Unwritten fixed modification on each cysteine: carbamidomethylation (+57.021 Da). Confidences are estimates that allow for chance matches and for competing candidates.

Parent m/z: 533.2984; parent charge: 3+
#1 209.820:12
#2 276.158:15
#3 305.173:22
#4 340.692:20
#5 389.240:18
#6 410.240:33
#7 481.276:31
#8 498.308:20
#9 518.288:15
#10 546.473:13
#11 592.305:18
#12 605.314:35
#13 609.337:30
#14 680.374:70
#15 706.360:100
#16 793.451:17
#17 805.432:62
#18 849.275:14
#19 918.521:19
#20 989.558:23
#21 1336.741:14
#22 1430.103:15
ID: PLAQAQALVTSELEK
Reliability: secure, 99%
Alternatives: none
Intensity explained: 79% | Bond coverage: 10 of 14 | Order taken from the database: P1-Q4, E14-K15
Interpreted peaks: 276.16 -> y2; 389.24 -> y3; 410.24 -> b4; 481.28 -> b5; 518.29 -> y4; 592.31 -> b6-NH3; 605.31 -> y5; 609.34 -> b6; 680.37 -> b7; 706.36 -> y6; 793.45 -> b8; 805.43 -> y7; 918.52 -> y8; 989.56 -> y9

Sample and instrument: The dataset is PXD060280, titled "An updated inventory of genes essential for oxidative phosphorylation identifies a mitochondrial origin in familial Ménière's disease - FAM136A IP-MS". This sample is of Homo sapiens origin. The sample was digested using trypsin. Fragmentation was carried out by HCD, with Orbitrap Exploris 480 as the instrument.